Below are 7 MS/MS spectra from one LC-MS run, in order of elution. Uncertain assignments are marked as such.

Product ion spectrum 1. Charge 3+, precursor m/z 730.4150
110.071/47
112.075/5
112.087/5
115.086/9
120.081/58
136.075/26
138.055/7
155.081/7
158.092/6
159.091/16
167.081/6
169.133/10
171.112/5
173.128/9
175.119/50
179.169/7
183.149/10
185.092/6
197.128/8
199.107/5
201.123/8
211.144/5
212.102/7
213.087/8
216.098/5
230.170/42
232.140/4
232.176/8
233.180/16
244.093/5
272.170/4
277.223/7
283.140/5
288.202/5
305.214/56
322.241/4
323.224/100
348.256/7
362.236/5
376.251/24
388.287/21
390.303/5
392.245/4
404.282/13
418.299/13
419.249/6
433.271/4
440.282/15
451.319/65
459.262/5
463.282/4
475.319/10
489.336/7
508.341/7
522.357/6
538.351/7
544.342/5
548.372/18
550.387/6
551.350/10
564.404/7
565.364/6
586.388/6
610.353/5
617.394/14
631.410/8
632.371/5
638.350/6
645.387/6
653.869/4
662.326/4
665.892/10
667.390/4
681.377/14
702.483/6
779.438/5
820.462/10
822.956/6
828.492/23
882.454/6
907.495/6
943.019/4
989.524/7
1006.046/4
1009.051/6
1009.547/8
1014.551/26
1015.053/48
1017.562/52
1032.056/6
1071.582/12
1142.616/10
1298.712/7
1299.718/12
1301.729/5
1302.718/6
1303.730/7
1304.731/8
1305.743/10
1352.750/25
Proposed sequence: [+304.2071]-AFSARPLAGGEPVSLGSLR [98%]
Mass error: -2.6 ppm; Bond coverage: 11 of 18; Organism: Homo sapiens; Order not shown by the fragments: F2-S3, A4-R5, P6-L7, G10-E11, P12-V13, L15-S17
Interpreted peaks: [(112.087, "immonium R-NH3"), (120.081, "immonium F"), (158.092, "y1-NH3+"), (175.119, "y1+"), (244.093, "internal GGE"), (288.202, "y2+"), (305.214, "cleaved tag"), (348.256, "a1+"), (376.251, "b1+"), (419.249, "b5++"), (459.262, "b6-NH3++"), (610.353, "b3+"), (632.371, "y6+"), (779.438, "b13++"), (820.462, "b5-NH3+"), (822.956, "b14++"), (828.492, "y8+"), (907.495, "y18++"), (943.019, "b17-NH3++"), (1014.551, "y10+"), (1071.582, "y11+"), (1142.616, "y12+"), (1352.750, "y14+")]

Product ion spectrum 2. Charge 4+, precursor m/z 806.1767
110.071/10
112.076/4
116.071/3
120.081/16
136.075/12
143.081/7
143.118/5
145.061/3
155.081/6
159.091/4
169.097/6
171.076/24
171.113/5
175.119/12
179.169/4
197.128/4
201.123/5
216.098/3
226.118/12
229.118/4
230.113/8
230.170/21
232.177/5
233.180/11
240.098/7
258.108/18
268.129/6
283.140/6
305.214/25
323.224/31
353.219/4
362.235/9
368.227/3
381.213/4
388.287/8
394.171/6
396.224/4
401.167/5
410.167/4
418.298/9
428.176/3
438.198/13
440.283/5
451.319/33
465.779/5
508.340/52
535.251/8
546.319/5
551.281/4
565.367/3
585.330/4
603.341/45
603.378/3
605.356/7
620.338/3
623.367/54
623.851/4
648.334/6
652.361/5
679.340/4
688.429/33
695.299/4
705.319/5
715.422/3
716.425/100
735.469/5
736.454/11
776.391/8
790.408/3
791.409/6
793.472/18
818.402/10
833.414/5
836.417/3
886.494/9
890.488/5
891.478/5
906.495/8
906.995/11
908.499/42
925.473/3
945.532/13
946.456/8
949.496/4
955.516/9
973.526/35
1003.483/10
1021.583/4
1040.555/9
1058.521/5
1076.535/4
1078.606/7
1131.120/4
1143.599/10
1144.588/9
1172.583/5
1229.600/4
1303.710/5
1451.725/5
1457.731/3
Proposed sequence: [+304.2071]-GPSGLP[+15.9949]GSP[+15.9949]GPP[+15.9949]GPP[+15.9949]GIQGPAGLDGLDGK[+304.2071] [65%]
Interpreted peaks: [(143.081, "internal P[+15.9949]G-CO"), (143.118, "internal GL-CO"), (145.061, "internal SG"), (155.081, "internal GP"), (169.097, "internal PA"), (171.076, "internal P[+15.9949]G"), (171.113, "internal GL"), (201.123, "internal LD-CO"), (226.118, "internal GPA"), (229.118, "internal LD"), (240.098, "internal P[+15.9949]GS-H2O"), (258.108, "internal P[+15.9949]GS"), (268.129, "internal P[+15.9949]GP"), (283.140, "internal QGP"), (305.214, "cleaved tag"), (362.235, "b1+"), (381.213, "internal PP[+15.9949]GI"), (396.224, "internal IQGP"), (401.167, "internal DGLD"), (428.176, "internal P[+15.9949]GSP[+15.9949]G"), (438.198, "internal P[+15.9949]GPP[+15.9949]G"), (451.319, "y1+"), (508.340, "y2+"), (535.251, "internal P[+15.9949]GPP[+15.9949]GP"), (546.319, "b3+"), (551.281, "internal P[+15.9949]GPP[+15.9949]GI"), (585.330, "b4-H2O+"), (603.341, "b4+"), (605.356, "y3-H2O+"), (623.367, "y3+"), (623.851, "y10++"), (652.361, "y11++"), (688.429, "a5+"), (716.425, "b5+"), (736.454, "y4+"), (793.472, "y5+"), (886.494, "b7+"), (890.488, "y6-H2O+"), (891.478, "y6-NH3+"), (906.495, "y16++"), (906.995, "y16++ M+1"), (908.499, "y6+"), (945.532, "a8+"), (955.516, "b8-H2O+"), (973.526, "b8+"), (1021.583, "y7+"), (1078.606, "y8+"), (1143.599, "b10+"), (1303.710, "y11+")]

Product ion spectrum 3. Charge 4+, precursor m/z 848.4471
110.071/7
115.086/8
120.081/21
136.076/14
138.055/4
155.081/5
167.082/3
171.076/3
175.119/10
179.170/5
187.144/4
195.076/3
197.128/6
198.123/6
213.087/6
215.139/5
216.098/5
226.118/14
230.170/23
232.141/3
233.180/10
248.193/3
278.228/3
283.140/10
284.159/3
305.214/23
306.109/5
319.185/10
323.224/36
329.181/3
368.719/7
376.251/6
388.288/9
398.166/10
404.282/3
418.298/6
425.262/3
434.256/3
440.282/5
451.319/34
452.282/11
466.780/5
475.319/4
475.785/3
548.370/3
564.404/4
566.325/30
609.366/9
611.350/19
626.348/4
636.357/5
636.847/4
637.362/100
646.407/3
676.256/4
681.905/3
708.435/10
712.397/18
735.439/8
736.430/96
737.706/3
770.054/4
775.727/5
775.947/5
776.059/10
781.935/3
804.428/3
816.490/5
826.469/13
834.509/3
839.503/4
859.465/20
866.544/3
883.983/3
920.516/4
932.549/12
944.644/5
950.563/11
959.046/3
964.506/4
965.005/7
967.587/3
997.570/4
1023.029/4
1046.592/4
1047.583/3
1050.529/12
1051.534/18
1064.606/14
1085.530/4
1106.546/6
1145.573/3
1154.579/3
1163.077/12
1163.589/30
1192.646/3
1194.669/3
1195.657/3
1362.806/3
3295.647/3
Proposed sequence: unknown

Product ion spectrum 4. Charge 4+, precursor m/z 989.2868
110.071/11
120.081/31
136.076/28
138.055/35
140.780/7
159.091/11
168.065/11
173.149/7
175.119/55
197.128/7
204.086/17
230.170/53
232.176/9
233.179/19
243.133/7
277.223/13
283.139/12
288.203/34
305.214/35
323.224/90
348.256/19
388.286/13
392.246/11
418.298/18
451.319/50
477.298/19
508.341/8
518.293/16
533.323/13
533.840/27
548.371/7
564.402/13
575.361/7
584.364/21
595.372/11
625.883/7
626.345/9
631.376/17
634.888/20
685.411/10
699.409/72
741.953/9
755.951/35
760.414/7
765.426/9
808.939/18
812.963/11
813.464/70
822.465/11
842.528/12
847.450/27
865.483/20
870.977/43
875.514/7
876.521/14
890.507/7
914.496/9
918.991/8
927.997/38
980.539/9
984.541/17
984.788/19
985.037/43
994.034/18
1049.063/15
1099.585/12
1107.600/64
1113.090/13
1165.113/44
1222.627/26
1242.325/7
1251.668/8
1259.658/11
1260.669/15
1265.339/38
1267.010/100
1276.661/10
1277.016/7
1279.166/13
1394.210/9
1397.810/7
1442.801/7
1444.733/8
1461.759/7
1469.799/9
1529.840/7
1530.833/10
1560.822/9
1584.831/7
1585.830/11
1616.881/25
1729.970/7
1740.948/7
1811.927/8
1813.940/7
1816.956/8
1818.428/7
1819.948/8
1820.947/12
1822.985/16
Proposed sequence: [+304.2071]-SK[+304.2071]ELTTEIDN[+0.9840]NIEQISSYK[+304.2071]SEITELR [99%]
Mass error: -3.1 ppm; Bond coverage: 21 of 25; Organism: Homo sapiens; Order not shown by the fragments: K2-E3, S17-K19, T23-E24
Interpreted peaks: [(136.076, "immonium Y"), (175.119, "y1+"), (243.133, "internal EL"), (288.203, "y2+"), (305.214, "cleaved tag"), (392.246, "b1+"), (477.298, "b3++"), (518.293, "y4+"), (533.840, "b4++"), (575.361, "b5-H2O++"), (584.364, "b5++"), (625.883, "b6-H2O++"), (631.376, "y5+"), (634.888, "b6++"), (699.409, "b7++"), (755.951, "b8++"), (760.414, "y6+"), (765.426, "y10++"), (808.939, "y11++"), (813.464, "b9++"), (847.450, "y7+"), (865.483, "y12++"), (870.977, "b10++"), (918.991, "b11-H2O++"), (927.997, "b11++"), (984.541, "b12++"), (984.788, "prec-H2O++++"), (985.037, "prec-NH3++++"), (994.034, "y14++"), (1049.063, "b13++"), (1107.600, "y16++"), (1113.090, "b14++"), (1165.113, "y17++"), (1222.627, "y18++"), (1260.669, "b25+++"), (1279.166, "y19++"), (1394.210, "y21++"), (1397.810, "b7+"), (1444.733, "y22++"), (1529.840, "y10+"), (1530.833, "y10+ M+1"), (1616.881, "y11+"), (1729.970, "y12+"), (1740.948, "b10+")]

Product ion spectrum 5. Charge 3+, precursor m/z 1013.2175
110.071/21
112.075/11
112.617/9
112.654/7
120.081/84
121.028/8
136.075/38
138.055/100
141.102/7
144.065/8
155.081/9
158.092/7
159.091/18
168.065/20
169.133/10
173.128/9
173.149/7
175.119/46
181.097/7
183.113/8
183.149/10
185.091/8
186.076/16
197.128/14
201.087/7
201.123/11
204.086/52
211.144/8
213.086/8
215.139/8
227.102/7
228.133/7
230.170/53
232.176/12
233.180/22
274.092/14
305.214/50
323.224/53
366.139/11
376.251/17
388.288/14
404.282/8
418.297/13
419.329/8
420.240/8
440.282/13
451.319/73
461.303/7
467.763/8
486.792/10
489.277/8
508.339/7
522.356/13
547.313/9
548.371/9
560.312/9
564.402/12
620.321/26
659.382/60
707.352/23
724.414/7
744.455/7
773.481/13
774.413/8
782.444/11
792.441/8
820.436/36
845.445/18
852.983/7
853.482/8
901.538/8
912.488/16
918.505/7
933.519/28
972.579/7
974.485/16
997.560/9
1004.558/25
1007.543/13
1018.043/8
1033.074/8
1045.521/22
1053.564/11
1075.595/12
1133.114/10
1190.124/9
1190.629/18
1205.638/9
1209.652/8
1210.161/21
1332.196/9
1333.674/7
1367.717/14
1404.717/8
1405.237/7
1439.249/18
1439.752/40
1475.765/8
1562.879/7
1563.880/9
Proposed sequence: no confident match

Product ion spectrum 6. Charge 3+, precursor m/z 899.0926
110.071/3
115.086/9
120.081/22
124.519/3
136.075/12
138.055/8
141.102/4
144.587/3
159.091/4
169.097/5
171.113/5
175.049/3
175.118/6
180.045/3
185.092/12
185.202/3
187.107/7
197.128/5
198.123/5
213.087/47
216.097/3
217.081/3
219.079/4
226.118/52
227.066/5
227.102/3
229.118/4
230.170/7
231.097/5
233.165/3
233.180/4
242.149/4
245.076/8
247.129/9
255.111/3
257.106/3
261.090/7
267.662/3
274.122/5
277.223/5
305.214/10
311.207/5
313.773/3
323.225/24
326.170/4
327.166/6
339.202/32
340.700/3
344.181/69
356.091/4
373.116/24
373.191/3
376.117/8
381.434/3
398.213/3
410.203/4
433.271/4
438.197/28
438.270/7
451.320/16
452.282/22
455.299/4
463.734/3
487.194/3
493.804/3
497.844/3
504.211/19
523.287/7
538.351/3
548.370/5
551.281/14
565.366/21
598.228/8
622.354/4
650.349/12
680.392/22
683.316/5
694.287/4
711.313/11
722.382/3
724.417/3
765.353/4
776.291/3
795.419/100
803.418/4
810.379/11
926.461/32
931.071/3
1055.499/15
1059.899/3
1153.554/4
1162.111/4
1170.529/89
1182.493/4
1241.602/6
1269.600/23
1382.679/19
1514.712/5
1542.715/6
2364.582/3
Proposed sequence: [+304.2071]-FIDDMEDVLC[+57.0215]PDPQIVC[+57.0215]PDL [99%]
Mass error: +0.3 ppm; Bond coverage: 13 of 19; Organism: Homo sapiens; Order not shown by the fragments: P11-V16, D19-L20
Interpreted peaks: [(120.081, "immonium F"), (185.092, "internal PD-CO"), (198.123, "internal PQ-CO"), (213.087, "internal PD"), (217.081, "internal ED-CO"), (226.118, "internal PQ"), (227.066, "internal ED-H2O"), (229.118, "y2-H2O+"), (242.149, "internal QI"), (245.076, "internal ED"), (247.129, "y2+"), (261.090, "internal ME"), (274.122, "internal LC[+57.0215]"), (305.214, "cleaved tag"), (326.170, "y3-H2O+"), (339.202, "internal PQI"), (344.181, "y3+"), (373.116, "internal C[+57.0215]PD"), (373.191, "internal VLC[+57.0215]"), (376.117, "internal DME"), (438.197, "internal PDPQ"), (438.270, "internal PQIV"), (452.282, "b1+"), (504.211, "y4+"), (551.281, "internal PDPQI"), (565.366, "b2+"), (650.349, "internal PDPQIV"), (680.392, "b3+"), (795.419, "b4+"), (926.461, "b5+"), (1055.499, "b6+"), (1153.554, "y10+"), (1170.529, "b7+"), (1241.602, "a8+"), (1269.600, "b8+"), (1382.679, "b9+"), (1514.712, "a10+"), (1542.715, "b10+")]

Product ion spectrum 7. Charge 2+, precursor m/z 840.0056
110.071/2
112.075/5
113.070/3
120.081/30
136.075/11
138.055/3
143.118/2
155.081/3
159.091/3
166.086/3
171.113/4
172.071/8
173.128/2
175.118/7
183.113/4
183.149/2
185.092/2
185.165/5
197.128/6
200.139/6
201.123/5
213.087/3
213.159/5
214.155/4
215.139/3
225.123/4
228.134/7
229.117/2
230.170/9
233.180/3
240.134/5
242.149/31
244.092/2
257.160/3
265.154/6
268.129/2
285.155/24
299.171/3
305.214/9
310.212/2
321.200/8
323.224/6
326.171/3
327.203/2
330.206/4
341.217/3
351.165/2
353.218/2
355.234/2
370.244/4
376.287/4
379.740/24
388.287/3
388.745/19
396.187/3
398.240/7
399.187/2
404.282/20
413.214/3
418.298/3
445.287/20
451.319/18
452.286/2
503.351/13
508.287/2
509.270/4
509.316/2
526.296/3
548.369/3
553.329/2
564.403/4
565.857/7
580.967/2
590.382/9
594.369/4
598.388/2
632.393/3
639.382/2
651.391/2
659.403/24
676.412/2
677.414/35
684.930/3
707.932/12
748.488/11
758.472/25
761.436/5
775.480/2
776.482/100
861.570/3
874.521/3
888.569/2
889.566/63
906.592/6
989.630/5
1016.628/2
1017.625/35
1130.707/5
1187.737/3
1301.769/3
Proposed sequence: [+304.2071]-VVSSVLQLGNIVF [99%]
Mass error: -1.4 ppm; Bond coverage: 12 of 12; Organism: Homo sapiens; Order not shown by the fragments: none
Interpreted peaks: [(120.081, "immonium F"), (143.118, "internal LG-CO"), (166.086, "y1+"), (171.113, "internal LG"), (172.071, "internal GN"), (185.165, "internal VL-CO"), (200.139, "internal NI-CO"), (213.159, "internal VL"), (214.155, "internal LQ-CO"), (228.134, "internal NI"), (242.149, "internal LQ"), (265.154, "y2+"), (285.155, "internal LGN"), (299.171, "internal QLG"), (305.214, "cleaved tag"), (327.203, "internal NIV"), (341.217, "internal VLQ"), (355.234, "internal LQL"), (376.287, "a1+"), (398.240, "internal LGNI"), (404.282, "b1+"), (413.214, "internal QLGN"), (503.351, "b2+"), (590.382, "b3+"), (659.403, "b4-H2O+"), (677.414, "b4+"), (748.488, "a5+"), (758.472, "b5-H2O+"), (776.482, "b5+"), (861.570, "a6+"), (889.566, "b6+"), (989.630, "a7+"), (1017.625, "b7+"), (1130.707, "b8+"), (1187.737, "b9+"), (1301.769, "b10+")]

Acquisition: The sample was taken from Homo sapiens. Protein cleavage by trypsin. Mass spectrometer: Orbitrap Exploris 480. Fragmentation method: HCD.